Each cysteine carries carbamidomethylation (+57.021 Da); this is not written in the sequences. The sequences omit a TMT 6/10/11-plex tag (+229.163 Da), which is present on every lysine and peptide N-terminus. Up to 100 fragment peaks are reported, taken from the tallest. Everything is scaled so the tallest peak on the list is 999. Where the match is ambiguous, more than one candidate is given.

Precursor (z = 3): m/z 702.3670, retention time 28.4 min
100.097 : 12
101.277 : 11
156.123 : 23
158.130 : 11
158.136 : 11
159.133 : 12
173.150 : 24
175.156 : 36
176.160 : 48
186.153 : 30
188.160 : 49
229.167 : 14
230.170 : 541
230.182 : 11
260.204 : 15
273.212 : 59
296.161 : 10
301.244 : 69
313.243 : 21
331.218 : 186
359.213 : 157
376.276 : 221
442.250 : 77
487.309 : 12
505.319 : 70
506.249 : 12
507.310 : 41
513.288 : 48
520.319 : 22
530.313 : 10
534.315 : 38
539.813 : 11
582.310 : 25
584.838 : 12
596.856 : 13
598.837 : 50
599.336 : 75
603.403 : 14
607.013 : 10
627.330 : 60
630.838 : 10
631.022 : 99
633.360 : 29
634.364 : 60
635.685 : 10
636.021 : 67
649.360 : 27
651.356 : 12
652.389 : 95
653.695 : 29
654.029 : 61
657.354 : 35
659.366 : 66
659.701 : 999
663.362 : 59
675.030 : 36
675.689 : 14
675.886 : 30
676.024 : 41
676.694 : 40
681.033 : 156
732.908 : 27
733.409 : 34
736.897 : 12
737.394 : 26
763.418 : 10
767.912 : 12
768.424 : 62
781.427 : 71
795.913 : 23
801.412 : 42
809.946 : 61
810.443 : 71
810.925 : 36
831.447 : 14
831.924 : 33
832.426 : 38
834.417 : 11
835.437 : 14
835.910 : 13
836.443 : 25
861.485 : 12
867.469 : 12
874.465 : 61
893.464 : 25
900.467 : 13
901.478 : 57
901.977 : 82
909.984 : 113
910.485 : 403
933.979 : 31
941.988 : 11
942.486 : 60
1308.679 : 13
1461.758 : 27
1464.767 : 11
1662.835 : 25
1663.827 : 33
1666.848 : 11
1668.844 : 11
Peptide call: EM(ox)ANM(ox)KEEFEK
Assignment confidence: very strong, 99%
Could also be: none
Molecular formula: C82[13C]12H152N17[15N]3O29S2 | Calculated mass: 2104.0789 Da | Error: +0.1 ppm | Share of listed intensity explained: 38% | Backbone bonds with an ion: 8 of 10 | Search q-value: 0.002 | Protein: Myosin-1 (Myh1, Q5SX40) | Protein positions: 855-865 | Species: Mus musculus | Precursor neutral mass: 2104.079 Da
Assignments:
230.17: tag ion
331.22: a1
359.21: b1
376.28: y1
442.25: b2-CH4SO
487.31: y2-H2O
505.32: y2
506.25: b2
513.29: b3-CH4SO
627.33: b4-CH4SO
634.36: y6++
652.39: y3
681.03: precursor-CH4SO+++
763.42: y4-H2O
781.43: y4
910.49: y5

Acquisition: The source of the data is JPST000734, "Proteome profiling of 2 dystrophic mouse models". Taxon: Mus musculus. Recorded for this sample: strain: C57BL/6 background; material: tibialis anterior muscle; health: mixed: healthy and Duchenne muscular dystrophy models; multiplexed genotypes: wild type, mdx, mdx52 (3 mice each); fraction: IEF fraction 55. The enzyme used for digestion was trypsin. Peptides were fragmented with HCD and the spectra were recorded on Q Exactive.